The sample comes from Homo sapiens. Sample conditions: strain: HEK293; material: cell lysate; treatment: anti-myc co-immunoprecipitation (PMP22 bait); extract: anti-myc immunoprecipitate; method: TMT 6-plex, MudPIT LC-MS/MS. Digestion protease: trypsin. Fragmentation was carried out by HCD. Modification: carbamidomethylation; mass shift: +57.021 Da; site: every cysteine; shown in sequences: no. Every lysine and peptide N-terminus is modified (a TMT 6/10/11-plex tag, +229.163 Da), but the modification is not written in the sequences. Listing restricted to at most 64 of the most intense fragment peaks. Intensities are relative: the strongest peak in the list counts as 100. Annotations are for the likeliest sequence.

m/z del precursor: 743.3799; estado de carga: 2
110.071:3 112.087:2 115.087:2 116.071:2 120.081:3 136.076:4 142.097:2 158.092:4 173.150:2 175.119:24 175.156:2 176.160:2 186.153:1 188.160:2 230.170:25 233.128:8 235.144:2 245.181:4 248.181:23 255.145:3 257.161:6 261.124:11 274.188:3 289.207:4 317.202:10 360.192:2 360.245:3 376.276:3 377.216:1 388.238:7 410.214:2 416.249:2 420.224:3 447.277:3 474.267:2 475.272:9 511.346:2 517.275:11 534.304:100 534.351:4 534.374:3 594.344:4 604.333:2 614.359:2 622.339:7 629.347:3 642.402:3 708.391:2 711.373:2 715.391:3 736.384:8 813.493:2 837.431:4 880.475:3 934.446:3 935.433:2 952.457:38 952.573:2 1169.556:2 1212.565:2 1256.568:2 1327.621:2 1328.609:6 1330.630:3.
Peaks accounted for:
  175.12 y1 +R
  274.19 y2 +V
  534.30 y4 +PY
  1169.56 y10
  317.20 b1 +S
  388.24 b2 +A
  475.27 b3 +S
  622.34 b4 +F
  736.38 b5 +N
  837.43 b6 +T
  952.46 b7 +D
  1212.57 b9 +PY
  158.09 y1-NH3
  257.16 y2-NH3
  420.22 y3-NH3
  517.28 y4-NH3
  604.33 b4-H2O
  934.45 b7-H2O
  935.43 b7-NH3
  289.21 a1
  360.25 a2
  447.28 a3
  594.34 a4
  708.39 a5
  233.13 internal-PY-CO
  261.12 internal-PY
  360.19 internal-PYV
  112.09 imm. R-NH3
  120.08 imm. F
  136.08 imm. Y
  230.17 intact tag
First choice: SASFNTDPYVR 99%
Modifications: only the fixed ones | Backbone bonds with an ion: 9 of 10 | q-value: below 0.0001 | From protein: Protein argonaute-2 (AGO2, Q9UKV8) | Protein positions: 385-395 | Observed mass: 1484.745 Da